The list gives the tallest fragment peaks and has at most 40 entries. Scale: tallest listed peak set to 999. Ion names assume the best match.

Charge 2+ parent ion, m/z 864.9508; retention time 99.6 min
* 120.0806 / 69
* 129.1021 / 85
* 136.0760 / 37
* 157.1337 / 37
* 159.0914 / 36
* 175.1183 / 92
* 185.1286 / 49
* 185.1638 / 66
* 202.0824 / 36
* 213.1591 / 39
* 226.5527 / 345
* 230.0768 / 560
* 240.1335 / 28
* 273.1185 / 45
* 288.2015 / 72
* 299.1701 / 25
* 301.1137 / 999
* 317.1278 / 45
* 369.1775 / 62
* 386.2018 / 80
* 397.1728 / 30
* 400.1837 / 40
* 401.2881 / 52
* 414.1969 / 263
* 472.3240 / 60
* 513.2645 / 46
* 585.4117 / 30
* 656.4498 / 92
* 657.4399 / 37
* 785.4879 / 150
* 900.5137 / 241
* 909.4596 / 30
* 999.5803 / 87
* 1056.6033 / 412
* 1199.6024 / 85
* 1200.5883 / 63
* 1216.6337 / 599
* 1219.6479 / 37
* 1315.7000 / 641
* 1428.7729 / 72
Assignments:
175.1183  y1 +R
288.2015  y2 +L
401.2881  y3 +I
472.3240  y4 +A
585.4117  y5 +L
656.4498  y6 +A
785.4879  y7 +E
900.5137  y8 +D
999.5803  y9 +V
1056.6033  y10 +G
1216.6337  y11 +C(cam)
1315.7000  y12 +V
1428.7729  y13 +I
230.0768  b2 +DN
301.1137  b3 +A
414.1969  b4 +I
513.2645  b5 +V
1199.6024  y11-NH3
397.1728  b4-NH3
202.0824  a2
273.1185  a3
386.2018  a4
157.1337  int AI-CO
185.1286  int AI
185.1638  int IV-CO
213.1591  int IV
299.1701  int NAI
317.1278  int VC(cam)G
Potential peptides: {"DNAIVC(cam)GVDEALAILR": "99%"}
PTMs: carbamidomethylation on C6
Calculated mass: 1727.8876 Da
Precursor mass error: -0.3 ppm
Explained intensity: 85%
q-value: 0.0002
Protein match: nicotinate phosphoribosyltransferase (Ferpe_1087, H9UCE9)
Taxon: Fervidobacterium pennivorans
Order taken from the database: D1-N2

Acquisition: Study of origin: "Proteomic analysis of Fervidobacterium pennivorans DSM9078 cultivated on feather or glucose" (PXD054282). Source species: Fervidobacterium pennivorans DSM 9078. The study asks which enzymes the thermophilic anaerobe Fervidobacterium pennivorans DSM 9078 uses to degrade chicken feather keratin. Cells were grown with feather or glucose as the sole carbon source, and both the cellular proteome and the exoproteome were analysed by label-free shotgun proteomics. The sample: strain: DSM 9078; genome: CP003260. Proteins were cut into peptides with trypsin. Spectrometer: Orbitrap Exploris 480.